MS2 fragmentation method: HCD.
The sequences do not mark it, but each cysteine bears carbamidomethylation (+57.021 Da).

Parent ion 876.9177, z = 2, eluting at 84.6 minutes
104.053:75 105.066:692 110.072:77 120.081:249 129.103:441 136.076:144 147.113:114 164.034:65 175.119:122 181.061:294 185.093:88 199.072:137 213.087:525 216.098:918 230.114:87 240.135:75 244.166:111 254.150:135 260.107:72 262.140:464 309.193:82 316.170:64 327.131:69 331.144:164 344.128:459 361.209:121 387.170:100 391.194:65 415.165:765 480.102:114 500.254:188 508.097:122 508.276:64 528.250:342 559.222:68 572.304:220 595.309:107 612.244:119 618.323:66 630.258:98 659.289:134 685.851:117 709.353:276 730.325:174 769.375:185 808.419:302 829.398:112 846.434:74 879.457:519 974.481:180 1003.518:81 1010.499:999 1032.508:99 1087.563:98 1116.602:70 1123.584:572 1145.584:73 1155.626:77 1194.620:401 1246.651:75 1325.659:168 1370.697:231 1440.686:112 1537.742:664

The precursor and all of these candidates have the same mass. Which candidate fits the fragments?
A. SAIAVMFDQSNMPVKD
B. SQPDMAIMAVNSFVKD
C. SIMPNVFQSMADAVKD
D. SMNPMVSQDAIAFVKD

B, i.e. SQPDMAIMAVNSFVKD.

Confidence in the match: 0.99
Assignments: 104.053 -> imm M; 120.081 -> imm F; 185.093 -> internal-PD-CO; 199.072 -> b2-NH3; 213.087 -> internal-PD; 216.098 -> b2; 262.140 -> y2; 316.170 -> internal-MAI; 344.128 -> internal-PDM; 361.209 -> y3; 415.165 -> internal-PDMA; 508.276 -> y4; 528.250 -> internal-PDMAI; 559.222 -> b5; 595.309 -> y5; 612.244 -> b6-H2O; 630.258 -> b6; 659.289 -> internal-PDMAIM; 709.353 -> y6; 769.375 -> y14++; 808.419 -> y7; 879.457 -> y8; 1010.499 -> y9; 1123.584 -> y10; 1194.620 -> y11; 1325.659 -> y12; 1440.686 -> y13; 1537.742 -> y14